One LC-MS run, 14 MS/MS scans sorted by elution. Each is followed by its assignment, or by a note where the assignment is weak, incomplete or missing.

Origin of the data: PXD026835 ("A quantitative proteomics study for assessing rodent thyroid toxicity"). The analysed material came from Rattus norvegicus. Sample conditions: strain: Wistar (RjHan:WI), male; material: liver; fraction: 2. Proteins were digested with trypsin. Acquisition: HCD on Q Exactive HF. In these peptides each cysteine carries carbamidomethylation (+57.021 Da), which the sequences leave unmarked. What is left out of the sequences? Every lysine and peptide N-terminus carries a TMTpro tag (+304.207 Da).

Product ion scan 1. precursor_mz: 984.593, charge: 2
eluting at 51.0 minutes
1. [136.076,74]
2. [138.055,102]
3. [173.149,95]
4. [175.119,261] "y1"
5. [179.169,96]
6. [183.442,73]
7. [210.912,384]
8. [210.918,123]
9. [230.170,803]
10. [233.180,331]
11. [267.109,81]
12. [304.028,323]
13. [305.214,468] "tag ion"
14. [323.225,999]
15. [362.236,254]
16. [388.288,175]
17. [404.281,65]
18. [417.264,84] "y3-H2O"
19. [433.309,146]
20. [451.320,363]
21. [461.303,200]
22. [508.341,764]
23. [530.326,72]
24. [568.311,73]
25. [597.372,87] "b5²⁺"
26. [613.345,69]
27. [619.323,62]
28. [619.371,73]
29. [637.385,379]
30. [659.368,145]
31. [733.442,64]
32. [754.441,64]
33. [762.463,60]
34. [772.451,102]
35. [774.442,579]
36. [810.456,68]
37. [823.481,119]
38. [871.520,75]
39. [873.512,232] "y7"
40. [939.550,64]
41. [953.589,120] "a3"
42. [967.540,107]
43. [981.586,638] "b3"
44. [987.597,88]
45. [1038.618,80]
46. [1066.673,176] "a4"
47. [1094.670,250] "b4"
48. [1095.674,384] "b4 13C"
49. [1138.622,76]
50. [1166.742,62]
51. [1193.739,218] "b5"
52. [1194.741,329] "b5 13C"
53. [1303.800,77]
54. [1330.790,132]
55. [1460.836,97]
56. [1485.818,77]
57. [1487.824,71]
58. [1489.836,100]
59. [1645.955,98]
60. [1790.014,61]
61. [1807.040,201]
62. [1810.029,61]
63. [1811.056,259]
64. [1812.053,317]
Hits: {"KEDLVLPEFLR picked at isotope +1": "very low, 25%", "none of these": "moderate, 75%"}

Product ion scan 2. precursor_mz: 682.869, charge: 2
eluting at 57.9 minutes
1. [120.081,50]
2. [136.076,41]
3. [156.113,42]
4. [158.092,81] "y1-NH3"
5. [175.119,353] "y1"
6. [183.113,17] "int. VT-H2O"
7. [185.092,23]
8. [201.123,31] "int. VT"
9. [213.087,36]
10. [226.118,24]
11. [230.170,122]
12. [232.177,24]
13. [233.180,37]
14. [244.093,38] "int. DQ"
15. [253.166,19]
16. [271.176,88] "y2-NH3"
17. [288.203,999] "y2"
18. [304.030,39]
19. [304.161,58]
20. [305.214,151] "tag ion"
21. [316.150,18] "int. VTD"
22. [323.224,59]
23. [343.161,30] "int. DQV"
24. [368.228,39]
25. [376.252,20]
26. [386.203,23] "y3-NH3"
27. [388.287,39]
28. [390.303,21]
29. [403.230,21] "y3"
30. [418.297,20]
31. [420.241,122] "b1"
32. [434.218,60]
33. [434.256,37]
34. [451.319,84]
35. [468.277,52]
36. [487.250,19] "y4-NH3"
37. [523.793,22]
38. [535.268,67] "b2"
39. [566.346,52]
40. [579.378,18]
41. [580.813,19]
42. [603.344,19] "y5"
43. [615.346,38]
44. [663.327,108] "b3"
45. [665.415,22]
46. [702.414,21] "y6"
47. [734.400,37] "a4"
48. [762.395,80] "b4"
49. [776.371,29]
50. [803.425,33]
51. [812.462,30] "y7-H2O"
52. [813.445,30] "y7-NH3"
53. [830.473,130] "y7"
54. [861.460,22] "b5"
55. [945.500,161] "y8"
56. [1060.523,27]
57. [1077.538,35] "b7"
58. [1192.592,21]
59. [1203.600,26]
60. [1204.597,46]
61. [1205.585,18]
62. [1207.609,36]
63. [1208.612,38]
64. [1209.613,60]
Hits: {"N[+0.9840]DQVVTDLR": "very high, 99%"}
From protein: Argininosuccinate lyase (Asl, P20673)

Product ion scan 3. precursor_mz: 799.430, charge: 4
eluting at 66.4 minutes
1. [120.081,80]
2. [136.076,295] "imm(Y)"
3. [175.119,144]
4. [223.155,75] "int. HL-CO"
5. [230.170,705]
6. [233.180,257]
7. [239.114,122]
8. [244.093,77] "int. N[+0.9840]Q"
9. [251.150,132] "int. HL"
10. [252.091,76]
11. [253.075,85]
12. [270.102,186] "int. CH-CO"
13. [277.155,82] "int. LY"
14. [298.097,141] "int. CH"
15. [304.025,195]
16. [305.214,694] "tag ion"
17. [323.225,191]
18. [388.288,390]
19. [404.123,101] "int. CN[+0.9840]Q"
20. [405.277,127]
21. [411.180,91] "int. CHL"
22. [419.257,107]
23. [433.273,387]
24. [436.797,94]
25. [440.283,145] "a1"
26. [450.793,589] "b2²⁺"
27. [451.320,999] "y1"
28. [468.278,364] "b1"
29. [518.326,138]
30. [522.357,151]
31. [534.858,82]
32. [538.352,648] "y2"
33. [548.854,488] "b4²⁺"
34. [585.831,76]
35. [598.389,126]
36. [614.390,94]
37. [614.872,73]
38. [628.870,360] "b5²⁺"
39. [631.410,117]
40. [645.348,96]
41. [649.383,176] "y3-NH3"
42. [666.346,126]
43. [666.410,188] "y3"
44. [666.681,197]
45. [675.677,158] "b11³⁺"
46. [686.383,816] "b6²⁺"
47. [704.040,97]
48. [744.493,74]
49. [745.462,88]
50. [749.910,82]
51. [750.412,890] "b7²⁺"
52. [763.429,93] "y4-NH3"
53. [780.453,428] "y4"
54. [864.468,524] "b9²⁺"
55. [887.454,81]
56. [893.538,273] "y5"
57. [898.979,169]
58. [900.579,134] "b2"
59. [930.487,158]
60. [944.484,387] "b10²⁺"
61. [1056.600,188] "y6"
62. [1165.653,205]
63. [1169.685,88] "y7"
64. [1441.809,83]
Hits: {"YKPVCN[+0.9840]QVECHLYLNQSK picked at isotope +1": "high, 90%"}

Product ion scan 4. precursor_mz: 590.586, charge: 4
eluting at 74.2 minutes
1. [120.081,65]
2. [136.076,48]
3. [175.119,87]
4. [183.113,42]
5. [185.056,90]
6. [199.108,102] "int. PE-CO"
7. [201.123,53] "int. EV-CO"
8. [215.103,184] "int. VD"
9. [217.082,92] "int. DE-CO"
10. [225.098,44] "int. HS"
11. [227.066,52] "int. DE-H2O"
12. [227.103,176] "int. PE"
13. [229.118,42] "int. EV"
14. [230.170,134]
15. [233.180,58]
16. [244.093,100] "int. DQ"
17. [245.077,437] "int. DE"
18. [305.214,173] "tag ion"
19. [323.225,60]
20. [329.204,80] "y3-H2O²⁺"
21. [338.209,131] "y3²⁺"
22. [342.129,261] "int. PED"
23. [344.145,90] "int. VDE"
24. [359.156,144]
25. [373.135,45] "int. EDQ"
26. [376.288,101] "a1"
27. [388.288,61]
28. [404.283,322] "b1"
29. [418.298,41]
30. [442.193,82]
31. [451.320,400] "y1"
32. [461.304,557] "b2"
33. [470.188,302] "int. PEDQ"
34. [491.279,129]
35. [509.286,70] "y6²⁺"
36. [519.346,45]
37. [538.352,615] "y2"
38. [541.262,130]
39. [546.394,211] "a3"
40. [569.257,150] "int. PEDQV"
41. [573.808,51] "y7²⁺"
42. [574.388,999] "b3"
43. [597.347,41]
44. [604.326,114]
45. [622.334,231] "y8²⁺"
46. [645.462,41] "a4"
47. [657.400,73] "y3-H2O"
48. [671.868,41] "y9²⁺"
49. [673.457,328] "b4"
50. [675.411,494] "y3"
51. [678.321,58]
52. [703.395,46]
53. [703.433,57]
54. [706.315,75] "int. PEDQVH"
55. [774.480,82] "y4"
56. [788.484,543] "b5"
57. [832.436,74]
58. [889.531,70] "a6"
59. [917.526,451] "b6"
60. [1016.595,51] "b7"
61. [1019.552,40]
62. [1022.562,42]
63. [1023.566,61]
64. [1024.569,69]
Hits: {"VGLVDEVVPEDQVHSK picked at isotope +1": "very high, 99%"}
From protein: Enoyl-CoA delta isomerase 1, mitochondrial (Eci1, P23965)

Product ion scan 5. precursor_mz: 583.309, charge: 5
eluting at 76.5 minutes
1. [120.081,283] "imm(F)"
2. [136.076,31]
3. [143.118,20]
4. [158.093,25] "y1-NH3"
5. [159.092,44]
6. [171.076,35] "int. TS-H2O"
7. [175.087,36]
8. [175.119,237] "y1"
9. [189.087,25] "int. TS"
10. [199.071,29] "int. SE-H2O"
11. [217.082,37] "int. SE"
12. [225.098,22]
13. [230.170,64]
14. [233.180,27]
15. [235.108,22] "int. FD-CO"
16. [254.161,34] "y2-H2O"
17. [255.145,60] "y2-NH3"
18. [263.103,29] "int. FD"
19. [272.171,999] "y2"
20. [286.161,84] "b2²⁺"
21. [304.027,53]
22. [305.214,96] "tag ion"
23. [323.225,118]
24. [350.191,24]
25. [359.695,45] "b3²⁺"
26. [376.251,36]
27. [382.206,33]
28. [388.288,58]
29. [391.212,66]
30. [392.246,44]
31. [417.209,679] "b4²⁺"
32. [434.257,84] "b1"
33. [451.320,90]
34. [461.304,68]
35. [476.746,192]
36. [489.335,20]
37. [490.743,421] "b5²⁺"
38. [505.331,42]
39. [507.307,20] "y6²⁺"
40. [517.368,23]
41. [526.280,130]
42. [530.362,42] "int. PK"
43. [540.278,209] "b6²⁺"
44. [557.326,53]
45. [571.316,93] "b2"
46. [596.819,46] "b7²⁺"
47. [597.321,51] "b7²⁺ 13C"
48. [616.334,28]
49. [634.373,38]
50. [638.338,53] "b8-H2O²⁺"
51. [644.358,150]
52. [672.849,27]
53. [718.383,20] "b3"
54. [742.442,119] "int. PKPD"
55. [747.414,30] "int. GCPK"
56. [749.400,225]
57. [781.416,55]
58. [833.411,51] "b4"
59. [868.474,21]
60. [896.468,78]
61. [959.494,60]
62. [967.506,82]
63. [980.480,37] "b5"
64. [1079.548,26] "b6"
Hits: {"EHFDFVLTSEAVGCPKPDPR picked at isotope +3": "very high, 99%"}
From protein: Haloacid dehalogenase-like hydrolase domain-containing protein 3 (Hdhd3, A6J7V3)

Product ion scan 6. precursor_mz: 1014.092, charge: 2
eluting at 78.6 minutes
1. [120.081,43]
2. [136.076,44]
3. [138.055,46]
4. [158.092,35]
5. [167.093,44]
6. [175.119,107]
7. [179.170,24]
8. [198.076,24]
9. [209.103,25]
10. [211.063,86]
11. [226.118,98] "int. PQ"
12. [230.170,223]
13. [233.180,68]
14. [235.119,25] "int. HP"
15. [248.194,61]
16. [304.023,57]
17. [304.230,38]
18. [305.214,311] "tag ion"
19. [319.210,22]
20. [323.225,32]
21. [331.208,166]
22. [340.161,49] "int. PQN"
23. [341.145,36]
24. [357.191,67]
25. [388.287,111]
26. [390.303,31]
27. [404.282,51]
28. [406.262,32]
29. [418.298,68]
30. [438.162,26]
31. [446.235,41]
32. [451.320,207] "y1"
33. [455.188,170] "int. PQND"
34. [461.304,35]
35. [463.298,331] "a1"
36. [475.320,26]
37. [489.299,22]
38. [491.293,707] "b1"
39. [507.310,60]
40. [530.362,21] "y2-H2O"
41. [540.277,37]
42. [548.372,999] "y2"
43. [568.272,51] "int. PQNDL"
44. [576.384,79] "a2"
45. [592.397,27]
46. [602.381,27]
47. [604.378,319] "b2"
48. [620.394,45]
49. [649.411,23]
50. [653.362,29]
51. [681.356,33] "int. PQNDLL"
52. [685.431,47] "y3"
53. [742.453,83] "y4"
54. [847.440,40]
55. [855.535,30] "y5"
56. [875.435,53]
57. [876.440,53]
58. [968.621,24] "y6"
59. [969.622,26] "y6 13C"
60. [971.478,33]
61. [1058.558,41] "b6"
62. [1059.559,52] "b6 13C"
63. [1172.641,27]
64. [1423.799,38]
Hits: {"WIPQNDLLGHPK picked at isotope +1": "very low, 30%", "WLPQNDLLGHPK picked at isotope +1": "very low, 30%", "WLPQNDILGHPK picked at isotope +1": "very low, 30%"}

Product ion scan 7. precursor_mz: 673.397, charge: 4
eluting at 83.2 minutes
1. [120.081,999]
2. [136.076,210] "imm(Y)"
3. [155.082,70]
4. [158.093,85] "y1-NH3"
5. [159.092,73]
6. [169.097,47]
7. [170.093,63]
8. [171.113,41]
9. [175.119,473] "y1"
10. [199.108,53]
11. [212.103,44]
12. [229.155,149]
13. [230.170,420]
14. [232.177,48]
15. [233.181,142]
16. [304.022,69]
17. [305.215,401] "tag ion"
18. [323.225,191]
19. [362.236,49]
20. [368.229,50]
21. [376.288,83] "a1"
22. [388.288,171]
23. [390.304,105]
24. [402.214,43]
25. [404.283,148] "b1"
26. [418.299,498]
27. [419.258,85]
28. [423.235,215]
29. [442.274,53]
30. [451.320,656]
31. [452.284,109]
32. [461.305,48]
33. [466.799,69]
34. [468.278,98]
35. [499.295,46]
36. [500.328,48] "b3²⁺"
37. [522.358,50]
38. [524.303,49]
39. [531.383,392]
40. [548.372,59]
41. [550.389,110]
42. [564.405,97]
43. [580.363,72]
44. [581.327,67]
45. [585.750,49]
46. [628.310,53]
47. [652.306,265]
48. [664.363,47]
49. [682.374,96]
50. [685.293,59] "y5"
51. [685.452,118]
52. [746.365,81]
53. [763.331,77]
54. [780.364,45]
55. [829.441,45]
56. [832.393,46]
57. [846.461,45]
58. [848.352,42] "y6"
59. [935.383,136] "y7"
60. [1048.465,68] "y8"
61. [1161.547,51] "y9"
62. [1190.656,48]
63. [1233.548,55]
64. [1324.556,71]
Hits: {"VKYPKLISYSYMER picked at isotope +1": "very high, 99%"}
From protein: Epoxide hydrolase 1 (Ephx1, P07687)

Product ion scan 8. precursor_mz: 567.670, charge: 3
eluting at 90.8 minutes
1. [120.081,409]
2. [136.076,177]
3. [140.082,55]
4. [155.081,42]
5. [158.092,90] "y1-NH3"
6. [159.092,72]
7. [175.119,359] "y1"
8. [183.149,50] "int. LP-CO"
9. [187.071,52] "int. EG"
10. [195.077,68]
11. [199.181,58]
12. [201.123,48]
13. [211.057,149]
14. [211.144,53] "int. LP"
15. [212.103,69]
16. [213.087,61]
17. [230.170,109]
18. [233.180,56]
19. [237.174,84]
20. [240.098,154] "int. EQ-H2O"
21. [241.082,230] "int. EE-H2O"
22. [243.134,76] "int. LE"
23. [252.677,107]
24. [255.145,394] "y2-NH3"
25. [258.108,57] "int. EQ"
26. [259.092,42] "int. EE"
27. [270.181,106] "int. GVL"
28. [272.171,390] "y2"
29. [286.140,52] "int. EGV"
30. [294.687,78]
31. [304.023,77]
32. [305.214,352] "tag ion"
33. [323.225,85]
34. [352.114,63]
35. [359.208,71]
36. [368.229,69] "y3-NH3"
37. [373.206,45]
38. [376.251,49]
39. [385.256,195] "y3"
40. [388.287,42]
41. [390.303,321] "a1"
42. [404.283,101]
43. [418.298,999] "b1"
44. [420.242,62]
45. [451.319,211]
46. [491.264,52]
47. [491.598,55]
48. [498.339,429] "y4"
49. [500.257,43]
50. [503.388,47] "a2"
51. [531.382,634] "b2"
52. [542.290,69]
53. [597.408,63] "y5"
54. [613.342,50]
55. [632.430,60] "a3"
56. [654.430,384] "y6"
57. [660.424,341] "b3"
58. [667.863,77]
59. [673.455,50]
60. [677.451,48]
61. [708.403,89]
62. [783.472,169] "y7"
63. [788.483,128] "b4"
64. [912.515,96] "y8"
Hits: {"ILEQEEGVLLPR picked at isotope +1": "very high, 99%"}
From protein: 5-oxoprolinase (Oplah, P97608)

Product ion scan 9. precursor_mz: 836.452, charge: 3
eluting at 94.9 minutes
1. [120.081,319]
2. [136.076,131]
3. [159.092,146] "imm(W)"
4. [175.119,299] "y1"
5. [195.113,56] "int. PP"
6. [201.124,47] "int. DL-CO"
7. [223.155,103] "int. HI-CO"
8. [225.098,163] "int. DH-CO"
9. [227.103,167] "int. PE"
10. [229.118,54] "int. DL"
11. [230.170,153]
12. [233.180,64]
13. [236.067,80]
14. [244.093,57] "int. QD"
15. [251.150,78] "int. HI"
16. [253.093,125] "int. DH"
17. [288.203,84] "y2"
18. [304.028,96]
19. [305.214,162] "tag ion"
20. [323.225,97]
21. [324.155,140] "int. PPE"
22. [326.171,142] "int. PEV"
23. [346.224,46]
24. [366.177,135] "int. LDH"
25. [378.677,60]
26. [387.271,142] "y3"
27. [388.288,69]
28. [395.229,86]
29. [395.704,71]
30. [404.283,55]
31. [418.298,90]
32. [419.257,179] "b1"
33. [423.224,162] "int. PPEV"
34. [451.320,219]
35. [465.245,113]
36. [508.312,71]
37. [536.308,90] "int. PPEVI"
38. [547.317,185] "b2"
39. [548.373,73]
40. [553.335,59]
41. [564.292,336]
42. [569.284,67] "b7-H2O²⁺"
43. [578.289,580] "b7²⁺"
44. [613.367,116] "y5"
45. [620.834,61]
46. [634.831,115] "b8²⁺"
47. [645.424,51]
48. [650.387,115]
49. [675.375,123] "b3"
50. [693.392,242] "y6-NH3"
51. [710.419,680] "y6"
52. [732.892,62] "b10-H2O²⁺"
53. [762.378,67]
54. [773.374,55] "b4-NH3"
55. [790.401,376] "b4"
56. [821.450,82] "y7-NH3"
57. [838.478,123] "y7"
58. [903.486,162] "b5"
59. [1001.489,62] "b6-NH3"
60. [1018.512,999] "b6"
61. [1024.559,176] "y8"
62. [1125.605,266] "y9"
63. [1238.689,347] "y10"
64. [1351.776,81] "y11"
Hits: {"NQQDLDHILTWQPPEVIR picked at isotope +1": "very high, 99%"}

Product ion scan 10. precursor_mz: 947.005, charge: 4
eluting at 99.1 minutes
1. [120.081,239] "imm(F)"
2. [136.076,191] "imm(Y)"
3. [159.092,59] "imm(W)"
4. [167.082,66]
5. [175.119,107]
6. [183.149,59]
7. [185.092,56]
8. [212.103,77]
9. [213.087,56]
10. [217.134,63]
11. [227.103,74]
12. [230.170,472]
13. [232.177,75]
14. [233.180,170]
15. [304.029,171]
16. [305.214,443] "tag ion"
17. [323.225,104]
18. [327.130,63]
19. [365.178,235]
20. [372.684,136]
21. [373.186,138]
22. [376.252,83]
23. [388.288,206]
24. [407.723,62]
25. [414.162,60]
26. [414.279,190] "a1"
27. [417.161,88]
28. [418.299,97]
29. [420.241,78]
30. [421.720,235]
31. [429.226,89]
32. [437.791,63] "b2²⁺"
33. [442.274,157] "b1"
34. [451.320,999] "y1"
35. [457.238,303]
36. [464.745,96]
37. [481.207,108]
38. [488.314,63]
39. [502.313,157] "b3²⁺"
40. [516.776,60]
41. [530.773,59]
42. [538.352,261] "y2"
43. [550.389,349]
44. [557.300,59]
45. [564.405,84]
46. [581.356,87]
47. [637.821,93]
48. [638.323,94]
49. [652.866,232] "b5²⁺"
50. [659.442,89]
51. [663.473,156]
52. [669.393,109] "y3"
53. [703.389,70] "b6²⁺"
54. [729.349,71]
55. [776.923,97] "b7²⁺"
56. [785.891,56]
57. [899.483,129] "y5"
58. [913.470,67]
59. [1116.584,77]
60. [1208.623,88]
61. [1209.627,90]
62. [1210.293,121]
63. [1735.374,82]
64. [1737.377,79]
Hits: {"HKEWDTFYSEILGRPTTVDETMSK picked at isotope +2": "high, 90%"}

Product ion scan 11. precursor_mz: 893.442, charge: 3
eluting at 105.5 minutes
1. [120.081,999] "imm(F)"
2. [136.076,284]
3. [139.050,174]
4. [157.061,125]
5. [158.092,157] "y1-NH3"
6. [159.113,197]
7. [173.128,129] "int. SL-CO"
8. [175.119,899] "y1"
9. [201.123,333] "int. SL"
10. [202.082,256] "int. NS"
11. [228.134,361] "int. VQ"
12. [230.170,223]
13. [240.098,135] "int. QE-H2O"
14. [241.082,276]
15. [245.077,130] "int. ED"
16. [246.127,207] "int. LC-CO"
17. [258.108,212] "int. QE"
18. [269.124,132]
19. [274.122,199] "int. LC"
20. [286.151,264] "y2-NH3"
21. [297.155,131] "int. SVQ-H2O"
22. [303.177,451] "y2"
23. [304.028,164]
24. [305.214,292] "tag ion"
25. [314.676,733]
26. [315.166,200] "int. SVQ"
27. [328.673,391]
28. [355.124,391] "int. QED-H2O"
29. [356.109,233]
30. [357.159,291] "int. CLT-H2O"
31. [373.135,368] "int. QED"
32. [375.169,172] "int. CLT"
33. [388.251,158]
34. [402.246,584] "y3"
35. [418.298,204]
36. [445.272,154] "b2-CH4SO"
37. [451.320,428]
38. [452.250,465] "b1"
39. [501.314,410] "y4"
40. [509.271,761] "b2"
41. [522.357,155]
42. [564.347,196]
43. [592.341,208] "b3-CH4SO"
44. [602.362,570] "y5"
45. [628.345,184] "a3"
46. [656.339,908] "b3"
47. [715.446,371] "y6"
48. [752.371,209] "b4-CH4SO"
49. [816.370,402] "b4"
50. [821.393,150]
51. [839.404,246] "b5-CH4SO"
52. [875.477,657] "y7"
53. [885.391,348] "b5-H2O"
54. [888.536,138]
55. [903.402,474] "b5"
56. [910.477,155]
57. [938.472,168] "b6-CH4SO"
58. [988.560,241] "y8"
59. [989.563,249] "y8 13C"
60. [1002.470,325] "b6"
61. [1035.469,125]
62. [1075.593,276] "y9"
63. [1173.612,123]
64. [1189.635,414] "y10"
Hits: {"M[+15.9949]GFCSVQEDINSLCLTVVQR picked at isotope +2": "very high, 98%"}
From protein: Hydroxymethylglutaryl-CoA synthase, mitochondrial (Hmgcs2, P22791)

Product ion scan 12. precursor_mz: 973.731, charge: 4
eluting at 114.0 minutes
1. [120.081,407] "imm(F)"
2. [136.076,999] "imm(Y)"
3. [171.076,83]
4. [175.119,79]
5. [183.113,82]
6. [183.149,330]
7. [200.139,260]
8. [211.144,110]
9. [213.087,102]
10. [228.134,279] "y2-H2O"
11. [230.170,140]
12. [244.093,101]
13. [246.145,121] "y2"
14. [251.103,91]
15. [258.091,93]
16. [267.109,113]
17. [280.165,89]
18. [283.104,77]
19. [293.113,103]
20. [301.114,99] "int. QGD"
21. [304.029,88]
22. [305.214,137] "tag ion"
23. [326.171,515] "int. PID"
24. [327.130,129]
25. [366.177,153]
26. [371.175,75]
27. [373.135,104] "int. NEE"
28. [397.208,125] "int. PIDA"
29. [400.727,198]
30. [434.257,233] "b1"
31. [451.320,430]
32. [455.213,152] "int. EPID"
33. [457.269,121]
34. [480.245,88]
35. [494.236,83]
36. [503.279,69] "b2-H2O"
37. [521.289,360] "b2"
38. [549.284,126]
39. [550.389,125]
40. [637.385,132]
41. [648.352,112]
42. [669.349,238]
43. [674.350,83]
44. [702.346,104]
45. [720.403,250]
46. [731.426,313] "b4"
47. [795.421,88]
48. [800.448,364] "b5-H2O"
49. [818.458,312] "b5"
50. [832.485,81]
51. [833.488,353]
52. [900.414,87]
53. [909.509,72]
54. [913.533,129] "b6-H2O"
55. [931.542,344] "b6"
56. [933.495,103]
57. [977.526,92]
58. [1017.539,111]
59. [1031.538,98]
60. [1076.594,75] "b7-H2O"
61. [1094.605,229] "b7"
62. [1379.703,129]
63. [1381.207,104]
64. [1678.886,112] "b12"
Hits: {"ESPLSLYNEELVSM[+15.9949]NVQGDYEPIDATGFININ": "high, 90%"}
From protein: Argininosuccinate synthase (Ass1, P09034)

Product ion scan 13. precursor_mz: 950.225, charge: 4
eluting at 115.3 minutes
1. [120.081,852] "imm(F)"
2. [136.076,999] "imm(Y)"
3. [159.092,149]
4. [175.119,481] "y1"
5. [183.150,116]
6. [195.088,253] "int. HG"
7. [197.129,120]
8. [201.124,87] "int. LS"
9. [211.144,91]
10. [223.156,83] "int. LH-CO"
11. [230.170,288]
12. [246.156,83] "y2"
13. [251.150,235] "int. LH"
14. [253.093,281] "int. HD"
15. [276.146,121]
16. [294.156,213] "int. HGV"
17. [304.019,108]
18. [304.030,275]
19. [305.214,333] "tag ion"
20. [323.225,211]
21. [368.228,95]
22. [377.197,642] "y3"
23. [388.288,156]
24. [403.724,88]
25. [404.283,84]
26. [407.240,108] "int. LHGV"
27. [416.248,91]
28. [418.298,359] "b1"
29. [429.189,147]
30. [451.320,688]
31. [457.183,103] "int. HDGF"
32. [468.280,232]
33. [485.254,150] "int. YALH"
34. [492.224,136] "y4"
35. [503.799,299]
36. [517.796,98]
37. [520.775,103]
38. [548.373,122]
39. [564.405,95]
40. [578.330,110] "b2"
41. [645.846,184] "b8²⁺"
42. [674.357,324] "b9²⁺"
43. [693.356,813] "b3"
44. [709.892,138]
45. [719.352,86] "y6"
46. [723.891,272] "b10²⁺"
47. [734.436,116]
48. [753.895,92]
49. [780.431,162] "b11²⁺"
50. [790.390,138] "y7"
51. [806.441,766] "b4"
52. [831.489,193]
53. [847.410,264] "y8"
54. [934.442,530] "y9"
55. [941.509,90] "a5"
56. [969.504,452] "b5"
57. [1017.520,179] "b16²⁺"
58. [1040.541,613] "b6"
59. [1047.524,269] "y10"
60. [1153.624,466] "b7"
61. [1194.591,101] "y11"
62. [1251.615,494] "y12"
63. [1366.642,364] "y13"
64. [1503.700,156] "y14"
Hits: {"LCDLYALHGVLTNSGDFLHDGFLSGAQVDMAR picked at isotope +1": "very high, 99%"}
From protein: Peroxisomal acyl-coenzyme A oxidase 2 (Acox2, P97562)

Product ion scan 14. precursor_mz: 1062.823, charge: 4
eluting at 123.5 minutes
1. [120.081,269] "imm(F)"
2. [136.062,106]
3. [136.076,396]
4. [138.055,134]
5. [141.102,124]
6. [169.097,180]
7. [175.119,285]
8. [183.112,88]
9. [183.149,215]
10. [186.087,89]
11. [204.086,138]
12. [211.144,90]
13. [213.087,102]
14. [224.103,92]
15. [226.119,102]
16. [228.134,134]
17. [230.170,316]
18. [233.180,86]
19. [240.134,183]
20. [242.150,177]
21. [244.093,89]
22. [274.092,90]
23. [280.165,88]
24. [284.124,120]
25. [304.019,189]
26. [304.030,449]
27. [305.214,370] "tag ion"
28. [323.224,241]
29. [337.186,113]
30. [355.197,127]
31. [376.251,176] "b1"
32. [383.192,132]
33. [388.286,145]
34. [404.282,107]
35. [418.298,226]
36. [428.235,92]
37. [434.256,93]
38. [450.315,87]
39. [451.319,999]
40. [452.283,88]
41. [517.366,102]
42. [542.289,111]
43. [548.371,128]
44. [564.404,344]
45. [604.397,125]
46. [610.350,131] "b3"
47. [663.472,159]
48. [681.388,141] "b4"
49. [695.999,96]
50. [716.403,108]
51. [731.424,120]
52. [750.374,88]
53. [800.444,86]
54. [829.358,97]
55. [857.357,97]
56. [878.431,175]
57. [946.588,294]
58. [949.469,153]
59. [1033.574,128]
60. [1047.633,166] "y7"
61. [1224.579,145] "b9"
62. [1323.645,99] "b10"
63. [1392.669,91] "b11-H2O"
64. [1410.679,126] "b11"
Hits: {"ASFANEDGQVSPGSLLLAGAIAGMPAASLVTPADVIKT": "low, 60%", "none of these": "low, 40%"}